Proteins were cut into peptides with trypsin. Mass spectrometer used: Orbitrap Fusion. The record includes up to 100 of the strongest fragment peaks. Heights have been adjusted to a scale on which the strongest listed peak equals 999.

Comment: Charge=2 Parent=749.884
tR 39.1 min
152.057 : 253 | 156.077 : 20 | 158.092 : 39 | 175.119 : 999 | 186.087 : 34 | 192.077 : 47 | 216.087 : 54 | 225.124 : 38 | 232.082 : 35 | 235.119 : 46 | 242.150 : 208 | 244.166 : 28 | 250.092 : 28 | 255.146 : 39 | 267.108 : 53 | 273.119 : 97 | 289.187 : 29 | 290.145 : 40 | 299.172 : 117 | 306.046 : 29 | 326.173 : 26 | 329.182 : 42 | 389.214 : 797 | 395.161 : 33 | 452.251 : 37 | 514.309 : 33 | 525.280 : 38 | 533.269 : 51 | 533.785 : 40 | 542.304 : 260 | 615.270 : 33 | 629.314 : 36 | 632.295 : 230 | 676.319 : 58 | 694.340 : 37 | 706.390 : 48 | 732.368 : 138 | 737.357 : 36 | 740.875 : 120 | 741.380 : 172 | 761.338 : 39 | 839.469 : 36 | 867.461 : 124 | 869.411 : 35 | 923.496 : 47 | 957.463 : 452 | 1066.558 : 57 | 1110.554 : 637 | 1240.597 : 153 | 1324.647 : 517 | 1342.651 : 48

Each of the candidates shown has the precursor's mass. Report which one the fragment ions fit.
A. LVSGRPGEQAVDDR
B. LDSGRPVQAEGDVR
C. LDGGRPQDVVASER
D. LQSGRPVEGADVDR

Result: D, LQSGRPVEGADVDR. Matched b and y ions stand at 3 for A, 4 for B, 2 for C and 13 for D.

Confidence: near certain, 99%
Fragment ions:
y1-NH3	158.092
y1	175.119
b2-NH3	225.124
b2	242.150
y2-NH3	273.119
y2	290.145
int(PVE)	326.173
b3	329.182
y3	389.214
a5	514.309
b5-NH3	525.280
b5	542.304
y6-NH3	615.270
y12^2	629.314
y6	632.295
p-H2O^2	740.875
p-H2O^2 M+1	741.380
y7	761.338
a8	839.469
b8	867.461
y9	957.463
b11	1110.554
y12-NH3	1240.597
b13	1324.647